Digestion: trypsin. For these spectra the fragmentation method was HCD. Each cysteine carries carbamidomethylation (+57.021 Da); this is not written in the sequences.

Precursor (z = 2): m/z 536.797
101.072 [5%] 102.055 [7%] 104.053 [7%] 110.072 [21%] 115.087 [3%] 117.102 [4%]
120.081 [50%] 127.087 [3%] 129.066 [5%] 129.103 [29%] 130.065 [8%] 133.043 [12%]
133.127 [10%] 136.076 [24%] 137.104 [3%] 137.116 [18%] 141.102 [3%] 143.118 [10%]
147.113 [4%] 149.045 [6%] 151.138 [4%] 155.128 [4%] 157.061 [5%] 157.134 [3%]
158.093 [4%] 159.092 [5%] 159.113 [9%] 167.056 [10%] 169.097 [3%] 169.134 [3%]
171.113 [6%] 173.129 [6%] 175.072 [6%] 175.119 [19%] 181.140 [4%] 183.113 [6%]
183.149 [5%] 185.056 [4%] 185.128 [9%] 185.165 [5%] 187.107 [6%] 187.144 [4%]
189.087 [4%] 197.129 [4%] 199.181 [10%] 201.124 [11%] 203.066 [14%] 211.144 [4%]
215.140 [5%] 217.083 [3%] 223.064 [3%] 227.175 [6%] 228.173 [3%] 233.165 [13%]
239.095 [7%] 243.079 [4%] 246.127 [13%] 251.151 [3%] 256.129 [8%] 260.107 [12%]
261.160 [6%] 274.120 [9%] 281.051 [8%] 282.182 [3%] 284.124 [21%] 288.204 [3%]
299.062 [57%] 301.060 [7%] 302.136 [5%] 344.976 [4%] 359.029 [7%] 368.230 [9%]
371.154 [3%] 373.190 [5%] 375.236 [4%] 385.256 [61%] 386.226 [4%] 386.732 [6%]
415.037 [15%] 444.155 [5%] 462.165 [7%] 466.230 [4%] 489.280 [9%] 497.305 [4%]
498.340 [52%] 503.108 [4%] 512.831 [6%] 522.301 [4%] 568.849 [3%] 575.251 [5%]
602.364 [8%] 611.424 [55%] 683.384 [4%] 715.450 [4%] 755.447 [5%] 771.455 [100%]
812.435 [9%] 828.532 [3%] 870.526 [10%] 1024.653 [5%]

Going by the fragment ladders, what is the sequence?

Given a precursor m/z of 536.797 and a charge of 2+, the neutral mass equals 1071.579 Da.

y series | from C-terminus | start H2O + H+ (19.018):
y1 175.119: +156.101 = R
y2 288.204: +113.085 = L/I
y3 385.256: +97.052 = P
y4 498.340: +113.084 = L/I
y5 611.424: +113.084 = L/I
y6 771.455: +160.031 = C(+57.02)
y7 870.526: +99.071 = V
The last y ion falls 202.06 short of MH+, which corresponds to perhaps A + M, or D + S (order unknown)

b-ion series, N-terminus onward, starting at 1.007 (a proton):
b2 203.066: +202.059 = perhaps A + M, or D + S (order unknown)
b3 302.136: +99.070 = V
b4 462.165: +160.029 = C(+57.02)
b5 575.251: +113.086 = L/I

Together the steps give <202.059>VCLLPLR, with each open stretch written as its mass. Leu and Ile weigh the same, so both are written L.

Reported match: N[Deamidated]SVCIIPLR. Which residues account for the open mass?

202.059: N[Deamidated]S, 202.059 by calculation
Total: 1071.575 Da calculated, 1071.579 Da from the precursor.

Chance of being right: 99%
Marked peaks: 175.119 y1, 288.204 y2, 385.256 y3, 498.340 y4, 611.424 y5, 771.455 y6, 870.526 y7, 203.066 b2, 302.136 b3, 462.165 b4, 575.251 b5, 158.093 y1-NH3, 368.230 y3-NH3, 185.056 b2-H2O, 284.124 b3-H2O, 444.155 b4-H2O, 175.072 a2, 373.190 VCI internal, 133.043 imm C(cam)